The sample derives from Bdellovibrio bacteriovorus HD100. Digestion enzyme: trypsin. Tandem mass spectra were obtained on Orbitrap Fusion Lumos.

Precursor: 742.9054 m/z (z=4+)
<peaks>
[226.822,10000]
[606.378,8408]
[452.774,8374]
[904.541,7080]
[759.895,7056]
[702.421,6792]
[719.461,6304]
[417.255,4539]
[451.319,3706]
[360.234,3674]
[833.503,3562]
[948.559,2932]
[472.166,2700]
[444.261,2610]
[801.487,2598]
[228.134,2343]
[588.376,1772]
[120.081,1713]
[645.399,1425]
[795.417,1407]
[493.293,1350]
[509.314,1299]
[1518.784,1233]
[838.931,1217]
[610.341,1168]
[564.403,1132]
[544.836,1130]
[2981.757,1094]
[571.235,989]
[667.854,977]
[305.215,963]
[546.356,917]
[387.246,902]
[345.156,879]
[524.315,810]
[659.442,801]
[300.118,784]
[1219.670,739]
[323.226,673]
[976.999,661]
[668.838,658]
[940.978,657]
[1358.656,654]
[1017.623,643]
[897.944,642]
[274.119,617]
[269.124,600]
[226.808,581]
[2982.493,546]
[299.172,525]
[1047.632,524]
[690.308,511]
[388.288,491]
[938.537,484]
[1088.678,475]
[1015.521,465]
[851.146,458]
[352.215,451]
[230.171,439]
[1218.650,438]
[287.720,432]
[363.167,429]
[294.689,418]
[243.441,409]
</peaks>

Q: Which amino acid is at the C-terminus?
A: Lysine, K.

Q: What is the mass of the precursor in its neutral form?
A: By the relation M = (m/z − 1.00728) × 4, M is 2967.592 Da.

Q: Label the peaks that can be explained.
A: y1 +K[+304.2071] (451.319); y2 +H (588.376); y2++ (294.689); y3 +G (645.399); y4 +G (702.421); y5 +V (801.487); y6 +F (948.559); y7 +V (1047.632); y7++ (524.315); y9 +GD (1219.670); y9++ (610.341); y10++ +D (667.854); y12 +PS (1518.784); y12++ (759.895); y13++ +A (795.417); y14++ +S (838.931); y16++ +GF (940.978); b2 +[+304.2071]-ST (493.293); b3 +L (606.378); b4 +L (719.461); b5 +N (833.503); b6 +A (904.541); b7 +I (1017.623); int(LN) (228.134); int(LNA) (299.172); int(PSD) (300.118); int(AGFS) (363.167); int(PSDGD) (472.166); int(PSDGDV) (571.235); Imm-F (120.081); tag ion (305.215)

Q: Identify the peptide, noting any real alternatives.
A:
- [+304.2071]-STLLNAIAGFSAPSDGDVFVGGHK[+304.2071] | 99%

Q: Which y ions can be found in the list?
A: y1, y2, y3, y4, y5, y6, y7, y9, y10, y12, y13, y14 and y16.

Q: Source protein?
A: ABC transporter ATP-binding protein (ssuB, Q6MJM5), residues 50 to 73.

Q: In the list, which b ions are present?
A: b2, b3, b4, b5, b6 and b7.